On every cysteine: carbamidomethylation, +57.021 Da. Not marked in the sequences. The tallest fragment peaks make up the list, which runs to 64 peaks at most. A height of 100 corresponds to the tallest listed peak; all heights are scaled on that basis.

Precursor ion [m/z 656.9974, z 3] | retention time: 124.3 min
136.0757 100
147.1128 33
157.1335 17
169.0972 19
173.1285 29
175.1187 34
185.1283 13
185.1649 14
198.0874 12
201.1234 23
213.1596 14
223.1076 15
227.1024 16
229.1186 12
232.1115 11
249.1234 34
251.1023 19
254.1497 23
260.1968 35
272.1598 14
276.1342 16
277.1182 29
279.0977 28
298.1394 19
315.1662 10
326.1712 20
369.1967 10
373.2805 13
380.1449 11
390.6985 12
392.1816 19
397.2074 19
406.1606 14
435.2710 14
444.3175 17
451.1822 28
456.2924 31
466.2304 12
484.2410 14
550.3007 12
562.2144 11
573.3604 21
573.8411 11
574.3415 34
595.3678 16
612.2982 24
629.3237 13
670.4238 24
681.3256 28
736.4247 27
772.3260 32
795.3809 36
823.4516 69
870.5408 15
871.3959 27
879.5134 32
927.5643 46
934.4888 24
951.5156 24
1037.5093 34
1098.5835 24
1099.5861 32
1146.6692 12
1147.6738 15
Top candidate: APEVSQCVFQSYEAILK (confident)
Chemical formula: C88H137N21O28S
Precursor error: +2.1 ppm
Explained intensity: 44%
Backbone bonds with an ion: 15 of 16
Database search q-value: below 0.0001
Source protein: AP complex subunit beta (ap1b1, A0A8C4IGX0)
Location: 985-1001
Measured neutral mass: 1967.970 Da
Order not shown by the fragments: A1-P2
Fragment ions:
immonium Y	136.08
y7	823.45
y2	260.20
y1	147.11
y9 M+1	1099.59
b7	772.33
internal SYEA	451.18
y6	736.42
b8	871.40
b6	612.30
y8	951.52
y9	1098.58
y8-NH3	934.49
y5	573.36
internal PEV	326.17
b3	298.14
b4	397.21
b2	169.10
y4	444.32
b5	484.24
y3	373.28
b5-H2O	466.23
internal SYE	380.14
internal VSQ	315.17
Probable co-eluting peptide: YDLVLTDPGIGAGVLLGHR, 3+, precursor 656.03. Ions: y1 175.12, b2 279.10, y3 369.20, b3 392.18, y5 595.37, y9 879.51, y12 1146.67

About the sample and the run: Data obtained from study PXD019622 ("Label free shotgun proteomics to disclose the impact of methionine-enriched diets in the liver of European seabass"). Organism(s): Dicentrarchus labrax. Sample details: material: liver; time: 85 days of feeding. Proteins were digested with trypsin. The mass spectrometer used for acquisition was Q Exactive.